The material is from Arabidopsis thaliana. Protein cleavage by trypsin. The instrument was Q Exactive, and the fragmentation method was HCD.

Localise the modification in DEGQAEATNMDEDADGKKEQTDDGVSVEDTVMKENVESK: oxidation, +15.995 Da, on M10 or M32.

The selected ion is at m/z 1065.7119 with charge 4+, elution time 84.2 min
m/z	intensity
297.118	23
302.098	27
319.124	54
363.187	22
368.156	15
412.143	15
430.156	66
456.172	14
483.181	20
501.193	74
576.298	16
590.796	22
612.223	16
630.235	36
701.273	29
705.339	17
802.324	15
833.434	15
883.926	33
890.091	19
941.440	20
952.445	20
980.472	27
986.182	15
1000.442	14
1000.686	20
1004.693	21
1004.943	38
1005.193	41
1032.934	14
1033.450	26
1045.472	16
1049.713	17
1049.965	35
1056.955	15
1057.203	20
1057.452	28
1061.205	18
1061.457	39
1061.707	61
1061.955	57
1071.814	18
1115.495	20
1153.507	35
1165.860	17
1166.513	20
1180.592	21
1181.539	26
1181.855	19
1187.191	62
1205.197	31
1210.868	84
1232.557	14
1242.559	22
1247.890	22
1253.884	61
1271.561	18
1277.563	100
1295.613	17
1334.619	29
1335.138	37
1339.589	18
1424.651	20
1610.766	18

The ions y16(2+) at 883.926, y8 at 980.472 and y24(2+) at 1334.619 fit M32 and not M10. Result: site M32, DEGQAEATNMDEDADGKKEQTDDGVSVEDTVM[Oxidation]KENVESK.

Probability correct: 99%
Annotated peaks: b3 at 302.10, y3 at 363.19, b4-H2O at 412.14, b4 at 430.16, b5-H2O at 483.18, b5 at 501.19, y5 at 576.30, y10(2+) at 590.80, b6-H2O at 612.22, b6 at 630.24, b7 at 701.27, y6 at 705.34, b8 at 802.32, y7 at 833.43, y16(2+) at 883.93, y24(3+) at 890.09, y17(2+) at 941.44, y8 at 980.47, y37(4+) at 1004.69, y37(4+) M+1 at 1004.94, y37(4+) M+2 at 1005.19, parent-CH4SO(4+) at 1049.71, parent-CH4SO(4+) M+1 at 1049.97, parent-H2O(4+) at 1061.21, parent-NH3(4+) at 1061.46, parent-NH3(4+) M+1 at 1061.71, parent-NH3(4+) M+2 at 1061.96, y29(3+) at 1071.81, y30(3+) at 1115.50, y31(3+) at 1153.51, y10 at 1180.59, y32(3+) at 1187.19, y33(3+) at 1210.87, y34(3+) at 1253.88, y35(3+) at 1277.56, y11 at 1295.61, y24(2+) at 1334.62, y12 at 1424.65, y14 at 1610.77